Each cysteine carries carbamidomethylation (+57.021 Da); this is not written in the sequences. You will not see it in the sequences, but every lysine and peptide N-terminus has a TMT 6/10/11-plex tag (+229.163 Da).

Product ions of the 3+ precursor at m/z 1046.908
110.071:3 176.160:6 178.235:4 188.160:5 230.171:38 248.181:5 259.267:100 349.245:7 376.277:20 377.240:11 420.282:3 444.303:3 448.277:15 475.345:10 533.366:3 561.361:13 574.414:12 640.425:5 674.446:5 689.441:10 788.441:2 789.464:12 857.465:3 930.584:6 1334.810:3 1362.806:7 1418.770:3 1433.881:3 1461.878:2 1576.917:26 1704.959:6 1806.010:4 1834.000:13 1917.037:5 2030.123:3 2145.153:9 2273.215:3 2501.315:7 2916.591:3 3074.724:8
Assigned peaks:
376.277  y1
475.345  y2
574.414  y3
689.441  y4
930.584  y6
377.240  b1
448.277  b2
561.361  b3
674.446  b4
1362.806  b8
1461.878  b9
1704.959  b11
1834.000  b12
1917.037  b13-CH4SO
2030.123  b14-CH4SO
2145.153  b15-CH4SO
2273.215  b16-CH4SO
2501.315  b18-CH4SO
349.245  a1
420.282  a2
533.366  a3
1334.810  a8
1433.881  a9
1806.010  a12
230.171  cleaved tag
Proposed sequence: FALIDESKVDQEM[+15.9949]LDQIDVVK 99%
PTMs: oxidation on M13
Molecular formula: C131[13C]12H235N28[15N]3O44S
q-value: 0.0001
Source protein: PTS system trehalose-specific EIIBC component (treP, P39794)
Residues: 33-53
Organism: Bacillus subtilis
Neutral mass: 3137.702 Da
Order not fixed by the main ion series: D5-K8, D10-Q11, M13-D15, Q16-I17

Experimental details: The sample comes from Bacillus subtilis PY79. Conditions of this sample: strain: PY79; material: mature spores; extract: high pH reversed-phase peptide fraction; fraction: 4. The peptides come from proteins digested with trypsin. Run on Orbitrap Fusion.